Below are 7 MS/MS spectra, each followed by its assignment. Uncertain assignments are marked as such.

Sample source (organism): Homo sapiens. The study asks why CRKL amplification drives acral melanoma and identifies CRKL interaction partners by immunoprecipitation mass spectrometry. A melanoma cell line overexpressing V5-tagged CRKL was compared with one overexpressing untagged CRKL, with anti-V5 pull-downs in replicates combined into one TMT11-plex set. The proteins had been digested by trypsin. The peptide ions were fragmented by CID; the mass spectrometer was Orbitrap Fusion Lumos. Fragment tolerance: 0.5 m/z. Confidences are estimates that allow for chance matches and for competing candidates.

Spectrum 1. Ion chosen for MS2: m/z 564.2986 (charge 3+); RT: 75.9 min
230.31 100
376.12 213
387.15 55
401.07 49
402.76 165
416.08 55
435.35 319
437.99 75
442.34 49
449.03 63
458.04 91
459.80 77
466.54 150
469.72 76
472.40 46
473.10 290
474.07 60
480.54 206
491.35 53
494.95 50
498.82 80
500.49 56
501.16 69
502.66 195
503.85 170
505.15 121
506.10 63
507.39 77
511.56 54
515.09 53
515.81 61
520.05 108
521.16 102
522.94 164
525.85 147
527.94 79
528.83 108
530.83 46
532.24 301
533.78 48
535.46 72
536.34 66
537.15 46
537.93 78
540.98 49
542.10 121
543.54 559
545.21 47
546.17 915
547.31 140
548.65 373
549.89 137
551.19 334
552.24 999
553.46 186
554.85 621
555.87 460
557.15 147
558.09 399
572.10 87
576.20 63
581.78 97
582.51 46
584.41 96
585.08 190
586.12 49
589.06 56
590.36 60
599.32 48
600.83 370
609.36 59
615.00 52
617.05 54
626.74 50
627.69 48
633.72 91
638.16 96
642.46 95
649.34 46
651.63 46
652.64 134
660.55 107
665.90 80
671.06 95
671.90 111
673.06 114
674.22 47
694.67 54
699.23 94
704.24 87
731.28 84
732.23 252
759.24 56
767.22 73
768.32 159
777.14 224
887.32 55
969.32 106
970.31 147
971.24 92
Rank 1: no confident match

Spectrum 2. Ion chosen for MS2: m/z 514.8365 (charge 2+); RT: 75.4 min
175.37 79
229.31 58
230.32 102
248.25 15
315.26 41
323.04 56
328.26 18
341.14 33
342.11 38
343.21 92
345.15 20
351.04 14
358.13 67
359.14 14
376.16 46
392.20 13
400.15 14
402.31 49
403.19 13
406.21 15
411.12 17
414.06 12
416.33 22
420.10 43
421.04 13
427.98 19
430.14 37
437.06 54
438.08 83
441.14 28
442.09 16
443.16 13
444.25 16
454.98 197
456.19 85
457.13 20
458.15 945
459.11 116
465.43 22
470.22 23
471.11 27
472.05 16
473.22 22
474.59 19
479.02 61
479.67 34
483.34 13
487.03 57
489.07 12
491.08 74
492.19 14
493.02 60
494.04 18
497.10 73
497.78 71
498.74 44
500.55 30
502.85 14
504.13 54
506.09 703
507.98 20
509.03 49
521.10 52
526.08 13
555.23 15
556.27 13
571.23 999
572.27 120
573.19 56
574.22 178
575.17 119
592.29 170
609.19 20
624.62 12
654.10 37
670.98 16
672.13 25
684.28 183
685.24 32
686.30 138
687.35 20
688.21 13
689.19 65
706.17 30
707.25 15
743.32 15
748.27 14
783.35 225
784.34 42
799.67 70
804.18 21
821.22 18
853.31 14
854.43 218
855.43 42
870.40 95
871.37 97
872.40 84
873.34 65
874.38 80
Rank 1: (tmt)-LLDIVAR
Certainty: 80%
Fragment annotation:
343.21  b1
438.08  b2-H2O
441.14  y4-NH3
456.19  b2
457.13  b2 isotope
458.15  y4
459.11  y4 isotope
506.09  precursor-H2O++
571.23  b3
572.27  b3 isotope
684.28  b4
685.24  b4 isotope
686.30  y6
687.35  y6 isotope
783.35  b5
784.34  b5 isotope
854.43  b6
855.43  b6 isotope

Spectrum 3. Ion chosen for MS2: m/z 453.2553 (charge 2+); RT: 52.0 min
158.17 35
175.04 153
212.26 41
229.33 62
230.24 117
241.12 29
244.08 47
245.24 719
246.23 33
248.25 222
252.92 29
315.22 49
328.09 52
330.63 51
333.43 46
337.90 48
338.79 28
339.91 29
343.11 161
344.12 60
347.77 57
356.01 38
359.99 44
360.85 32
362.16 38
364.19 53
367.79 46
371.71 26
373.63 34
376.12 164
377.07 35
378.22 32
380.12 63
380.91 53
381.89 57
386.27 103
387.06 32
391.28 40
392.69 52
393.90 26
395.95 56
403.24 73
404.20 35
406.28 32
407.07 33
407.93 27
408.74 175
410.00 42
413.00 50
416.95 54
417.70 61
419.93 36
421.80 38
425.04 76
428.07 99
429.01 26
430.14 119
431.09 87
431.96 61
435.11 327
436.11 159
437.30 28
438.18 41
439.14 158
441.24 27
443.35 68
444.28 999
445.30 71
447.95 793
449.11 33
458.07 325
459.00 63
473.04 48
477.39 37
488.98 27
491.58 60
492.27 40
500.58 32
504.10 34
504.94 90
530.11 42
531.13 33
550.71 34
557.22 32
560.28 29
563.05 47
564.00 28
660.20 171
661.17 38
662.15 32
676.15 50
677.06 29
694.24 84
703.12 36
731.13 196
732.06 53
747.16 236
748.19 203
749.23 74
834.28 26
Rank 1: no confident match

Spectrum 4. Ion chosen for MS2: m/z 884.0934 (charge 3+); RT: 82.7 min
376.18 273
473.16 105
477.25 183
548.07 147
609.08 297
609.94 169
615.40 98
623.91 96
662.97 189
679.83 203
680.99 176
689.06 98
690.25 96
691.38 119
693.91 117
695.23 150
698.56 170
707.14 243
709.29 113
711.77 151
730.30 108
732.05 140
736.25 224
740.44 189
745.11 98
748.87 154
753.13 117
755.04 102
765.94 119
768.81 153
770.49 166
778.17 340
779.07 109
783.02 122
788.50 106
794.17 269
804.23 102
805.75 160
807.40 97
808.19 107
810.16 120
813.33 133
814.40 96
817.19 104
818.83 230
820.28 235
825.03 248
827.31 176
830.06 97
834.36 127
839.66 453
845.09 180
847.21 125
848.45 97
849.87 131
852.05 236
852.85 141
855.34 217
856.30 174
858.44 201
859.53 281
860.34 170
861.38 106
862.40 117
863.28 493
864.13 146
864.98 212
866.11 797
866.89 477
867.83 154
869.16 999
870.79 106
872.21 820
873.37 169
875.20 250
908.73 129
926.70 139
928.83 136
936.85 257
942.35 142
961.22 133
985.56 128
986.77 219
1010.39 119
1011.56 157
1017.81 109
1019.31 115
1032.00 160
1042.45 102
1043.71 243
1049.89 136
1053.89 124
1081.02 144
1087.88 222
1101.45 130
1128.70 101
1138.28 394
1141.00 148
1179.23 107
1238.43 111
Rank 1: no reliable match

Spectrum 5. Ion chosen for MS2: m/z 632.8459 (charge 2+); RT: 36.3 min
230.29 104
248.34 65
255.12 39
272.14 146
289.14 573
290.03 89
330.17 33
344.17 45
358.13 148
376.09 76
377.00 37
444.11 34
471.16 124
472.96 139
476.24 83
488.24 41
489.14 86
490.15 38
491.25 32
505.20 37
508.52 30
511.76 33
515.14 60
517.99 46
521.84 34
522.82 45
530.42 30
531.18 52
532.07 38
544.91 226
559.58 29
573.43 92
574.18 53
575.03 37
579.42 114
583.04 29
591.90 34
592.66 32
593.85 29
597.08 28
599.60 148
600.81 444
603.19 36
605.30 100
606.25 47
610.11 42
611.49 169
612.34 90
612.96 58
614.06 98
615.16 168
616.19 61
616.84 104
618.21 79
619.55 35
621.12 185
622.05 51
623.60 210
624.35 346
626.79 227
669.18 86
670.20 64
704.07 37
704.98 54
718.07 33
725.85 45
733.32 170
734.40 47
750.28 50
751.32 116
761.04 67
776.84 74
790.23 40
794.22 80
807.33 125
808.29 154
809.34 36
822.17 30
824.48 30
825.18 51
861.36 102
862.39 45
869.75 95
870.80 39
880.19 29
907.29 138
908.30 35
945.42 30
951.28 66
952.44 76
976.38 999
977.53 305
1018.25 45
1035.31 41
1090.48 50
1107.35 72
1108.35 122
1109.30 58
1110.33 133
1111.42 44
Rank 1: (tmt)-QLYVQDNR
Certainty: 55%
Fragment annotation:
289.14  y2
330.17  a1
358.13  b1
471.16  b2
515.14  y4-NH3
623.60  precursor-H2O++
733.32  b4
734.40  b4 isotope
794.22  y6
861.36  b5
862.39  b5 isotope
907.29  y7
908.30  y7 isotope
976.38  b6
977.53  b6 isotope
1090.48  b7

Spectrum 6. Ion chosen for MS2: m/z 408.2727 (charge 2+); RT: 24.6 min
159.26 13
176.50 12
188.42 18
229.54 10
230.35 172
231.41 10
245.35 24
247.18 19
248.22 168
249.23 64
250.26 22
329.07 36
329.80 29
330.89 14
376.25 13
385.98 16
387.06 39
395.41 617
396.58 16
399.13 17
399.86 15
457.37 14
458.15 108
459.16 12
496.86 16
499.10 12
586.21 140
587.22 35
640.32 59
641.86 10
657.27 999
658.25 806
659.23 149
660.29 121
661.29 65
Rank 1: no reliable match

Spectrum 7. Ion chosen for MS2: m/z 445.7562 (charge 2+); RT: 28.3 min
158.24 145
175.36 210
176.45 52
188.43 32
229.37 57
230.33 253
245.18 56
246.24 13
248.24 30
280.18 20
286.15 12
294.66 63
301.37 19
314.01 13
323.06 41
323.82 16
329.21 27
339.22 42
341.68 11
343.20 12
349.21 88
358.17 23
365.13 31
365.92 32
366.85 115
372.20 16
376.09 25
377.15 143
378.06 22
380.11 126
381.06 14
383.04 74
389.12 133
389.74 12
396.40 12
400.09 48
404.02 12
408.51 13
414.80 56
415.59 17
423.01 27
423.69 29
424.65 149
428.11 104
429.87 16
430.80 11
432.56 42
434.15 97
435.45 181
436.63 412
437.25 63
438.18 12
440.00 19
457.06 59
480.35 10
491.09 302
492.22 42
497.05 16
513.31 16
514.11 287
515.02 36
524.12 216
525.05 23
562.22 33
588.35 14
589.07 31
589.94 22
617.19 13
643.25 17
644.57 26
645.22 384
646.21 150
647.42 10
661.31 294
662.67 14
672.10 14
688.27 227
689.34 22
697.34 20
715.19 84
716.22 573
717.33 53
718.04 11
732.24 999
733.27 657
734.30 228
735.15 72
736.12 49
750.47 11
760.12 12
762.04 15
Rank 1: (tmt)-FGGPGAR
Certainty: 65%
Fragment annotation:
349.21  a1
377.15  b1
378.06  b1 isotope
383.04  y4-NH3
400.09  y4
434.15  b2
436.63  precursor-H2O++
457.06  y5
491.09  b3
492.22  b3 isotope
514.11  y6
515.02  y6 isotope
645.22  b5
646.21  b5 isotope
688.27  a6
716.22  b6
717.33  b6 isotope